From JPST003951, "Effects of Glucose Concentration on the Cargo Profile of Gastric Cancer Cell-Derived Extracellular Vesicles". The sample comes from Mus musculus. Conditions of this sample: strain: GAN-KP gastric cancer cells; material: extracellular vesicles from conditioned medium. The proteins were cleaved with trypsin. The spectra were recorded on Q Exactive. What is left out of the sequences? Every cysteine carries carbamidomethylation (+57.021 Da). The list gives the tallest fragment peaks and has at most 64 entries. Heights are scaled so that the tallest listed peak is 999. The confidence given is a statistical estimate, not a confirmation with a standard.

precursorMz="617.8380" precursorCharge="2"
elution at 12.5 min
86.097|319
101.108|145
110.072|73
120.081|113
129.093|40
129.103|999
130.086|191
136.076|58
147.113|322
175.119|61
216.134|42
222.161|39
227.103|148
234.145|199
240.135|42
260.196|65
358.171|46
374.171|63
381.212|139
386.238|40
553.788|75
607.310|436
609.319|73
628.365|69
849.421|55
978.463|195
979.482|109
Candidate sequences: {"KKEEIPEFSK": 0.99}
Mods: none | Theoretical neutral mass: 1233.6605 Da | Matched intensity: 87% | Bond coverage: 7 of 9 | From protein: NADPH--cytochrome P450 reductase (Por, P37040) | Position in protein: 47-56 | Residues whose order the peaks leave open: E4-I5, P6-E7
Peak assignments:
imm L/I: 86.097
a(1): 101.108
imm F: 120.081
y(1)-18: 129.103
y(1)-17: 130.086
y(1): 147.113
y(2)-18: 216.134
int(PE): 227.103
y(2): 234.145
int(PEF): 374.171
y(3): 381.212
b(3): 386.238
y(9)(2+): 553.788
y(5): 607.310
prec-17(2+): 609.319
b(5): 628.365
y(7): 849.421
y(8): 978.463